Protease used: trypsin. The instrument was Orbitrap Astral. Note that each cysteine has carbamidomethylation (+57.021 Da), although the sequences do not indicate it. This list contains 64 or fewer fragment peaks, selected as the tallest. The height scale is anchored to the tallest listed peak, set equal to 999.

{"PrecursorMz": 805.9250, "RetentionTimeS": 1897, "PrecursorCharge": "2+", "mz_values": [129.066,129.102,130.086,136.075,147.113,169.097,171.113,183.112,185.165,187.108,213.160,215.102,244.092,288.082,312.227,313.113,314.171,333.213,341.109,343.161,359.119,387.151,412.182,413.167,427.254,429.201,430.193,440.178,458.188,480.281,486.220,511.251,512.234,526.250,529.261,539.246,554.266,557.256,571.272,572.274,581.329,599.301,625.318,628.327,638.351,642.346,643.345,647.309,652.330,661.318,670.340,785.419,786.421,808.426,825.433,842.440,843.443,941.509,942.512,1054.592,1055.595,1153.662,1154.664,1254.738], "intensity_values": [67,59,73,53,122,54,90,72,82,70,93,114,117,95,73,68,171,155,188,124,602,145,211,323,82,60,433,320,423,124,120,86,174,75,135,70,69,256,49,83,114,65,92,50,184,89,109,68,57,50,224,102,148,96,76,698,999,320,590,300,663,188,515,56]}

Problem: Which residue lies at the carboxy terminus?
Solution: It is lysine (K).

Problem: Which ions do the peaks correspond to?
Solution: 129.066 is b2; 129.102 is y1-H2O; 130.086 is y1-NH3; 147.113 is y1; 169.097 is internal-SV-H2O; 185.165 is internal-VL-CO; 187.108 is internal-SV; 213.160 is internal-VL; 215.102 is internal-DV; 244.092 is b3; 288.082 is internal-GDD; 312.227 is internal-VVL; 314.171 is internal-DVV; 333.213 is y3; 341.109 is b4-H2O; 359.119 is b4; 387.151 is internal-GDDV; 427.254 is internal-DVVL; 430.193 is a5; 440.178 is b5-H2O; 458.188 is b5; 480.281 is y4; 529.261 is a6; 539.246 is b6-H2O; 557.256 is b6; 581.329 is y5; 638.351 is y6; 642.346 is a7; 652.330 is b7-H2O; 670.340 is b7; 785.419 is y7; 808.426 is b9-H2O; 842.440 is y8; 941.509 is y9; 1054.592 is y10; 1153.662 is y11

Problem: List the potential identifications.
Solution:
1) AGDDVVLVGFGTFSVK | 99%

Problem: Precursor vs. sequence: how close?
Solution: The error is +0.2 ppm relative to the theoretical m/z of 805.9249.

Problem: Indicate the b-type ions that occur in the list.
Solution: b2, b3, b4, b5, b6 and b7.